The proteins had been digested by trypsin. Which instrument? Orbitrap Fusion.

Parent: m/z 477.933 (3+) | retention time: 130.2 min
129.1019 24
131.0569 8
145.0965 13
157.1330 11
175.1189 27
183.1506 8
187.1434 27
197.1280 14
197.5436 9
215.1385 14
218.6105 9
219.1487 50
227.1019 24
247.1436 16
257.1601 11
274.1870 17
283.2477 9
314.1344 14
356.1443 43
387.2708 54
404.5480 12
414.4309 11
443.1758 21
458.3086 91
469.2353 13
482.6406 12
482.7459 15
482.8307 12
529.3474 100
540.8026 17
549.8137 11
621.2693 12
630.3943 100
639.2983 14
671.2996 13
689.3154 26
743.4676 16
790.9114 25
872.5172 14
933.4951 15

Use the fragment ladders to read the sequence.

Precursor m/z = 477.933, charge = 3+, neutral mass = 1430.777 Da.

Series: y; read from: C-terminus; start: water plus a proton (19.018):
y1 175.1189: +156.1011 = R
y2 274.1870: +99.0681 = V
y3 387.2708: +113.0838 = L/I
y4 458.3086: +71.0378 = A
y5 529.3474: +71.0388 = A
y6 630.3943: +101.0469 = T
y7 743.4676: +113.0733 = L/I
y8 872.5172: +129.0496 = E
Last y ion to MH+: 559.27 = an unread stretch

b series (read from the N-terminus; start 1.007, a proton):
b2 247.1436: +246.1363 = a gap that may be F + V (this step gives no order)
b 689.3154: +442.1718 = an unread stretch

Joining the ladders at b 247.1436 and y 872.5172: 313.13 = an unread stretch

Sequence with mass gaps: [gap 246.1363][gap 313.13]ELTAALVR. L is written for L/I.

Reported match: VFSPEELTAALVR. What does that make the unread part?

- VF: calculated 246.137, observed 246.1363
- SPE: calculated 313.127, observed 313.13
The peptide's calculated mass is 1430.777 Da.

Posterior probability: 0.99
Peak annotations: y1 175.1189, internal LT-CO 187.1434, internal LT-H2O 197.1280, internal LT 215.1385, a2 219.1487, internal PE 227.1019, b2 247.1436, y2-NH3 257.1601, y2 274.1870, internal SPE 314.1344, internal PEE 356.1443, y3 387.2708, internal SPEE 443.1758, y4 458.3086, y5 529.3474, y10-H2O++ 540.8026, y10++ 549.8137, y6 630.3943, b6-H2O 671.2996, b6 689.3154, y7 743.4676, y8 872.5172